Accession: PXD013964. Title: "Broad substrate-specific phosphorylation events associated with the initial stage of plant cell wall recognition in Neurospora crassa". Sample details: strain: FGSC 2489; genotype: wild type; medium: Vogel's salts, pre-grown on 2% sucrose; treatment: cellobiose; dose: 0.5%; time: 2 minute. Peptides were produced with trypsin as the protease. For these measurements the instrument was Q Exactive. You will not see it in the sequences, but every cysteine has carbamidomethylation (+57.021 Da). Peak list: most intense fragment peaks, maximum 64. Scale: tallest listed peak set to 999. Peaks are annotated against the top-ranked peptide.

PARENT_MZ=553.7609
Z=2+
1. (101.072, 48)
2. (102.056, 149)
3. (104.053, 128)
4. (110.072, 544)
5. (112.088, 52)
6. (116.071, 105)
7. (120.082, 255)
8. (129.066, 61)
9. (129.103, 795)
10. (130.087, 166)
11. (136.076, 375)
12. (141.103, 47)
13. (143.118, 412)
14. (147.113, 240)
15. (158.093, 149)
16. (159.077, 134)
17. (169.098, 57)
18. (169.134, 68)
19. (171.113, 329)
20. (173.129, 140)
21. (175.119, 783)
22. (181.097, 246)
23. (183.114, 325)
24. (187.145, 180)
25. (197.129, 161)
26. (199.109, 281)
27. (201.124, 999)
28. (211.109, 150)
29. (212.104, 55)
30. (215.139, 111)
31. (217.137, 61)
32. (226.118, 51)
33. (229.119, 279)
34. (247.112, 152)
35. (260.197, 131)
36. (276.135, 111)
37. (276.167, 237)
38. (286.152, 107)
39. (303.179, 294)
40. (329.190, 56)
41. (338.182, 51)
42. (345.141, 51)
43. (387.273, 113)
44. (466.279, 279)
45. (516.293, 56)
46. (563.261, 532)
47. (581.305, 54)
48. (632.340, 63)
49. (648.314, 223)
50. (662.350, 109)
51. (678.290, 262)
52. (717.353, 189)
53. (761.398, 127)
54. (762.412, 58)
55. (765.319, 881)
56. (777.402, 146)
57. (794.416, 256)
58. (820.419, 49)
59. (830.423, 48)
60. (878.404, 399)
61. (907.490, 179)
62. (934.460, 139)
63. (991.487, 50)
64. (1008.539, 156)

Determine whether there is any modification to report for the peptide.
No modification to report.

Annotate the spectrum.
  101.072 immonium Q
  102.056 a1
  104.053 immonium M
  112.088 immonium R-NH3
  158.093 y1-NH3
  175.119 y1
  201.124 a2
  211.109 b2-H2O
  229.119 b2
  286.152 y2-NH3
  303.179 y2
  563.261 y4
  678.290 y5
  765.319 y6
  878.404 y7

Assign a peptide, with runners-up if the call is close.
- EVISDMEQR | 0.99